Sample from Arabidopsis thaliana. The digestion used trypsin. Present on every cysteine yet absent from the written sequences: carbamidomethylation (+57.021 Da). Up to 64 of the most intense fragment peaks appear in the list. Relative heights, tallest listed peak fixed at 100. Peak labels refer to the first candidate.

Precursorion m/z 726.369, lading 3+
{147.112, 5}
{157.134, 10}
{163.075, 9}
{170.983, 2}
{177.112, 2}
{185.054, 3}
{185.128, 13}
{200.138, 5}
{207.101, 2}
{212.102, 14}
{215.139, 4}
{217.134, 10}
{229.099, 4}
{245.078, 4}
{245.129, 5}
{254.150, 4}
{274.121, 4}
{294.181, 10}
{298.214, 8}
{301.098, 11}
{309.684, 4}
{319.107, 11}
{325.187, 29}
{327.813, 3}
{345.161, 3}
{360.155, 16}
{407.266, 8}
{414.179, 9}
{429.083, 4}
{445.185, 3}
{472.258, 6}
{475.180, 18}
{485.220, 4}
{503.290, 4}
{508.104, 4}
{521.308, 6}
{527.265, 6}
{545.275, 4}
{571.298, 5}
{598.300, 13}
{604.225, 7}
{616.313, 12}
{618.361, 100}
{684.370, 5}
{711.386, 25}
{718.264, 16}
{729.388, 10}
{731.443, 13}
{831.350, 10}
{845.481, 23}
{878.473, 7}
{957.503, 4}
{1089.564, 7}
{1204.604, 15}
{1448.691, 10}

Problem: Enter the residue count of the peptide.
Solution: Number of residues: 19.

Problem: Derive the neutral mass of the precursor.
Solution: 2176.085 Da = 3 × (m/z − 1.00728).

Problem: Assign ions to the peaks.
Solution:
- 147.112: y1
- 294.181: y2
- 407.266: y3
- 521.308: y4
- 618.361: y5
- 309.684: y5++
- 731.443: y6
- 845.481: y7
- 1089.564: y9
- 545.275: y9++
- 1204.604: y10
- 1448.691: y12
- 185.128: b2
- 298.214: b3
- 616.313: b6
- 729.388: b7
- 957.503: y8-NH3
- 598.300: b6-H2O
- 711.386: b7-H2O
- 157.134: a2
- 212.102: int(PN)
- 215.139: int(TL)
- 217.134: int(PF-CO)
- 245.078: int(DE)
- 245.129: int(PF)
- 274.121: int(LC)
- 301.098: int(CGT-H2O)
- 319.107: int(CGT)
- 325.187: int(NIP)
- 360.155: int(PFD)
- 472.258: int(PNLF)
- 475.180: int(PFDD)
- 604.225: int(PFDDE)
- 718.264: int(PFDDEN)

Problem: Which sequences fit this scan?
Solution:
1. ALLCGTLPFDDENIPNLFK (prob. 99%)

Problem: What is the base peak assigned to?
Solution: m/z 618.361 = y5; the last 5 residues (PNLFK), charge 1+.